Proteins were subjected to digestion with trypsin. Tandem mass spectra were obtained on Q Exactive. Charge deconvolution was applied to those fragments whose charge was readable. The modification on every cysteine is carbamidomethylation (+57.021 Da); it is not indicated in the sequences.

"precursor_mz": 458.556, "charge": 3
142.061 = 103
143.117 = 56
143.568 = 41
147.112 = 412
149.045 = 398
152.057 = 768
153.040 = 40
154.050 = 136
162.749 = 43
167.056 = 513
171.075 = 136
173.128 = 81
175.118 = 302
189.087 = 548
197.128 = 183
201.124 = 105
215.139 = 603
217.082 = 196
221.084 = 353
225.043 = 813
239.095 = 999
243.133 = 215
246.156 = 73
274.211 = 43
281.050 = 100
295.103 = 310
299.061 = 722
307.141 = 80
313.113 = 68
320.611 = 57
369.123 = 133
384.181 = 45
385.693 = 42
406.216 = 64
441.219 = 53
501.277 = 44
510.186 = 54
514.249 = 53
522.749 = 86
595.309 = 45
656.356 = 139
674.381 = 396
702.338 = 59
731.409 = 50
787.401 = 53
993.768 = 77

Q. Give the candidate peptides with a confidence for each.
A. SEIEQMHLVCK (99%)

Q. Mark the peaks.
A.
| m/z | ion |
|---|---|
| 147.112 | y1 |
| 189.087 | a2 |
| 217.082 | b2 |
| 307.141 | y2 |
| 385.693 | y6-NH3 2+ |
| 406.216 | y3 |
| 522.749 | y8 2+ |
| 656.356 | y5 |
| 787.401 | y6 |

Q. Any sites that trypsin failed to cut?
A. No site was missed.

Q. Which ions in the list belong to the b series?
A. b2.